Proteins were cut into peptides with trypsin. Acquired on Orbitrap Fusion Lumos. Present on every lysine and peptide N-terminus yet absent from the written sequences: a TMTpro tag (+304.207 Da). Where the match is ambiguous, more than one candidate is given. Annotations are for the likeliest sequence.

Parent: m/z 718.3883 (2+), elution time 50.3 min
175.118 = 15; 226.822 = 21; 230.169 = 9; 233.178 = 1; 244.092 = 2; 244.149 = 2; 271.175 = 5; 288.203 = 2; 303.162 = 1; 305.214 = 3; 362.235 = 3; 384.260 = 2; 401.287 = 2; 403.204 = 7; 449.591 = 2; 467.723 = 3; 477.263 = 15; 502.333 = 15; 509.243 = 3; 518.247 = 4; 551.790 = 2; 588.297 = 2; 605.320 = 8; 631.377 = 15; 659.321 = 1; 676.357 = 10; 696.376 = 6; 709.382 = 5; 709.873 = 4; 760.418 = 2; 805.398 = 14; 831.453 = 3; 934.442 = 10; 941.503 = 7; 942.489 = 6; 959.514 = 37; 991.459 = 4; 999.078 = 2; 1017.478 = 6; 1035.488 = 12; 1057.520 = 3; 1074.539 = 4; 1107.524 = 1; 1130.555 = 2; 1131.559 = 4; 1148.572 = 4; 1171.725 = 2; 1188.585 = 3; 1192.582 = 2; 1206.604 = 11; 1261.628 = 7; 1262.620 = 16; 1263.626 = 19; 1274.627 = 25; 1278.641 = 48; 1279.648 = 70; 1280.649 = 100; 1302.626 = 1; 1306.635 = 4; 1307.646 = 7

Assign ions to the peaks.
y1	175.118
y2-NH3	271.175
y2	288.203
intact tag	305.214
b1	362.235
y3-NH3	384.260
y3	401.287
b2	477.263
y4	502.333
b3-NH3	588.297
b3	605.320
y5	631.377
b4	676.357
parent-H2O++	709.382
parent-NH3++	709.873
y6	760.418
b5	805.398
y7	831.453
b6	934.442
y8-H2O	941.503
y8-NH3	942.489
y8	959.514
b7-H2O	1017.478
b7	1035.488
y9-NH3	1057.520
y9	1074.539
b8-H2O	1130.555
b8	1148.572

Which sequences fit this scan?
GDQAEETILR - very high, 99%

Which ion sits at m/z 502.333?
You are looking at y4 at m/z 502.333, which corresponds to the last 4 residues (TILR), charge 1+.

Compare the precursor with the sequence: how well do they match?
The error is -1.3 ppm, given a calculated m/z of 718.3892.

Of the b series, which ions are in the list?
b1, b2, b3, b4, b5, b6, b7 and b8.